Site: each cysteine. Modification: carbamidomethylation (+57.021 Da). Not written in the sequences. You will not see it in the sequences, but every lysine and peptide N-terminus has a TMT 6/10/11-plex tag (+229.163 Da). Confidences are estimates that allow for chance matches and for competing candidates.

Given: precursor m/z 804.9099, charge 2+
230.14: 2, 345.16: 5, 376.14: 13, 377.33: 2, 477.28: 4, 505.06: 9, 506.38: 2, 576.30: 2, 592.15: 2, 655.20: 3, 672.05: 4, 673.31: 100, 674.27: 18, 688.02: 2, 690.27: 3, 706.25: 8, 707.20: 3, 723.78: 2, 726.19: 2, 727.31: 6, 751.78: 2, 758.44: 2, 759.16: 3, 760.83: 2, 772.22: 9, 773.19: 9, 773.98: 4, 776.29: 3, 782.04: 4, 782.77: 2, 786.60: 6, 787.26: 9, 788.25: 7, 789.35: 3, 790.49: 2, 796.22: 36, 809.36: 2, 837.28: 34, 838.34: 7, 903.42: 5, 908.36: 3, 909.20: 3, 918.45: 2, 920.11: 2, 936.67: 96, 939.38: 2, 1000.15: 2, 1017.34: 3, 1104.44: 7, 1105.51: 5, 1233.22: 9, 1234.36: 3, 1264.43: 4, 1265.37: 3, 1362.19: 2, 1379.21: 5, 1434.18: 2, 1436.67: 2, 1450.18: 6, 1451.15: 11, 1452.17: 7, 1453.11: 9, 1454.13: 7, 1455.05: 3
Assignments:
376.14 y1
576.30 y3
673.31 y4
772.22 y5
903.42 y6
1017.34 y7
1264.43 y9
345.16 b1
592.15 b3
706.25 b4
837.28 b5
1233.22 b9
655.20 y4-18
688.02 b4-18
477.28 a2
908.36 a6
505.06 b2 or y2
796.22 precursor-18(2+)
377.33 y1 iso1
674.27 y4 iso1
707.20 b4 iso1
838.34 b5 iso1
1234.36 b9 iso1
1265.37 y9 iso1
Sequence: DCSNMVPAEK
Assignment confidence: 0.99
Modifications: only the fixed ones
Protein: Acyl-coenzyme A thioesterase 11 (Acot11, Q8VHQ9)
Species: Mus musculus

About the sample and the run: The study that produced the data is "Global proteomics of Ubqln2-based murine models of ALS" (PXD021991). Species listed for the study: Homo sapiens and Mus musculus. Experimental condition: material: hippocampus; tmt channels: Ubqln2 knockout and wild type littermates mixed; method: TMT10-plex SPS-MS3, Orbitrap Fusion; fraction: 11. For digestion, trypsin was used. Fragmentation technique: CID. Low-resolution MS/MS; allow 0.5 m/z on fragment masses.